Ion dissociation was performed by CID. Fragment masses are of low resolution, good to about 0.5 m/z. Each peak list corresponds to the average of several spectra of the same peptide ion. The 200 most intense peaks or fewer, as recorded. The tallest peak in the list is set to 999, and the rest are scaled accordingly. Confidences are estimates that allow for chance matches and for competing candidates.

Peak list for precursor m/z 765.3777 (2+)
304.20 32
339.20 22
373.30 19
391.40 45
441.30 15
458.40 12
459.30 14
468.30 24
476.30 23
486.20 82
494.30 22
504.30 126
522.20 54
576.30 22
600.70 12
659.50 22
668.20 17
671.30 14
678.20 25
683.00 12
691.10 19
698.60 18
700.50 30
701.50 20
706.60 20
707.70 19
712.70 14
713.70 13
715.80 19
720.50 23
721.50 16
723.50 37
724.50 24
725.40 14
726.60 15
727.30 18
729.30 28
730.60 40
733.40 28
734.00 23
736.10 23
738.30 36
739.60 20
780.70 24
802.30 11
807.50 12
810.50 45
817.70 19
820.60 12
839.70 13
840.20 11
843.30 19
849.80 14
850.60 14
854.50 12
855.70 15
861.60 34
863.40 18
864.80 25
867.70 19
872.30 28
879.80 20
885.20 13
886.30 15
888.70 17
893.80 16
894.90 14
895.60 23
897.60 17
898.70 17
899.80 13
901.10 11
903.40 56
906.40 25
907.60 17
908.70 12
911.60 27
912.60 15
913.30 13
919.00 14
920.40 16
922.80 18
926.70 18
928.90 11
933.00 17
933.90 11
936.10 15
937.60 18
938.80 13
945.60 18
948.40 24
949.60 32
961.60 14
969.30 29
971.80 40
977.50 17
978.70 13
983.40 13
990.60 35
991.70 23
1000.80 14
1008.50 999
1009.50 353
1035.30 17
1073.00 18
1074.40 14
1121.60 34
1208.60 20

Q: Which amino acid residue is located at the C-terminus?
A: Lysine (K)

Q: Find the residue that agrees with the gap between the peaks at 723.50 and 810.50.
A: Here the gap is 87.00, a match for serine (S) with its residue mass of 87.03.

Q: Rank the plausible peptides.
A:
1) SSFSIPTSFSNDLK (almost certain, 99%)

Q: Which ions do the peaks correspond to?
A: [(304.20, "b_3-H2O"), (391.40, "b_4-H2O"), (494.30, "a_5"), (504.30, "b_5-H2O"), (522.20, "b_5"), (576.30, "y_5"), (720.50, "b_7"), (723.50, "y_6"), (810.50, "y_7"), (911.60, "y_8"), (912.60, "y_8 isotope"), (990.60, "y_9-H2O"), (991.70, "y_9-H2O isotope"), (1008.50, "y_9"), (1009.50, "y_9 isotope"), (1121.60, "y_10"), (1208.60, "y_11")]

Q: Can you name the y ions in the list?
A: y5, y6, y7, y8, y9, y10 and y11.

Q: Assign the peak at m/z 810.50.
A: Peak at m/z 810.50, assigned y_7: the last 7 residues (SFSNDLK), charge 1+.

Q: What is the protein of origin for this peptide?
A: Uncharacterized J domain-containing protein C63.03 (SPCC63.03, Q9Y7T0), residues 168 to 181.

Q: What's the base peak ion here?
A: The peak at m/z 1008.50 is the ion y_9, which here means the last 9 residues (PTSFSNDLK), charge 1+.